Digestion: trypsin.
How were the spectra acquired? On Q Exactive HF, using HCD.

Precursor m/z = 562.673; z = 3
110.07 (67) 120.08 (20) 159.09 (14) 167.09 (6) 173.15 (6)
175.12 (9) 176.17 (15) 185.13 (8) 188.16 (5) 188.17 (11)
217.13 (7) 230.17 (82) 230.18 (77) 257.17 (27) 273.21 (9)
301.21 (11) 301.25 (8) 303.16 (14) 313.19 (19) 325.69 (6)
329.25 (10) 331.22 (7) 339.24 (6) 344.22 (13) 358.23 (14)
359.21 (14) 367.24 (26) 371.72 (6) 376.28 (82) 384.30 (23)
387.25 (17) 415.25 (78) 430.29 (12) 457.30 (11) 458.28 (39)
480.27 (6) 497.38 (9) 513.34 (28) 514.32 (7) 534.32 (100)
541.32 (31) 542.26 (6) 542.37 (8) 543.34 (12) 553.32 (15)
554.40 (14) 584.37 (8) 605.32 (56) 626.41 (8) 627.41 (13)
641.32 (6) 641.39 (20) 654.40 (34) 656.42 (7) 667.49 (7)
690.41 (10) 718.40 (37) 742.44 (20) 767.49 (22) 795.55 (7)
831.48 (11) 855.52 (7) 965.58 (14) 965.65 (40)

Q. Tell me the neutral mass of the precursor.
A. Take the m/z, subtract 1.00728, multiply what remains by 3, and you get 1684.997 Da.

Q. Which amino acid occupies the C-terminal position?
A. Residue: lysine (K).

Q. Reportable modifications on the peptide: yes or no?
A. Yes, record a TMT 6/10/11-plex tag on the N-terminus, oxidation on M3 and a TMT 6/10/11-plex tag on K11.

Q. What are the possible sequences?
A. [TMT6plex]-EVM[Oxidation]ILITGAHK[TMT6plex], 99%

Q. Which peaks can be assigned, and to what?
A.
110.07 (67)[imm(H)] 120.08 (20)[n/a] 159.09 (14)[n/a] 167.09 (6)[n/a] 173.15 (6)[n/a]
175.12 (9)[n/a] 176.17 (15)[n/a] 185.13 (8)[n/a] 188.16 (5)[n/a] 188.17 (11)[n/a]
217.13 (7)[n/a] 230.17 (82)[cleaved tag] 230.18 (77)[n/a] 257.17 (27)[y2++] 273.21 (9)[n/a]
301.21 (11)[n/a] 301.25 (8)[n/a] 303.16 (14)[n/a] 313.19 (19)[n/a] 325.69 (6)[n/a]
329.25 (10)[n/a] 331.22 (7)[a1] 339.24 (6)[n/a] 344.22 (13)[n/a] 358.23 (14)[n/a]
359.21 (14)[b1] 367.24 (26)[n/a] 371.72 (6)[y5++] 376.28 (82)[y1] 384.30 (23)[n/a]
387.25 (17)[n/a] 415.25 (78)[n/a] 430.29 (12)[a2] 457.30 (11)[n/a] 458.28 (39)[b2]
480.27 (6)[n/a] 497.38 (9)[n/a] 513.34 (28)[y2] 514.32 (7)[n/a] 534.32 (100)[n/a]
541.32 (31)[b3-CH4SO] 542.26 (6)[n/a] 542.37 (8)[n/a] 543.34 (12)[n/a] 553.32 (15)[n/a]
554.40 (14)[n/a] 584.37 (8)[y3] 605.32 (56)[b3] 626.41 (8)[n/a] 627.41 (13)[n/a]
641.32 (6)[n/a] 641.39 (20)[y4] 654.40 (34)[b4-CH4SO] 656.42 (7)[n/a] 667.49 (7)[n/a]
690.41 (10)[a4] 718.40 (37)[b4] 742.44 (20)[y5] 767.49 (22)[b5-CH4SO] 795.55 (7)[n/a]
831.48 (11)[b5] 855.52 (7)[y6] 965.58 (14)[n/a] 965.65 (40)[n/a]

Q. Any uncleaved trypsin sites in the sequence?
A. The peptide contains none.

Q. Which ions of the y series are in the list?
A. y1, y2, y3, y4, y5 and y6.

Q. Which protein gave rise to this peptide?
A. Glucosamine-6-phosphate deaminase 1 (GNPDA1, P46926), residues 198 to 208; number of other genes with the same peptide: 1.

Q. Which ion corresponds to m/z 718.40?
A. At m/z 718.40: b4, corresponding to the first 4 residues (EVMI), charge 1+.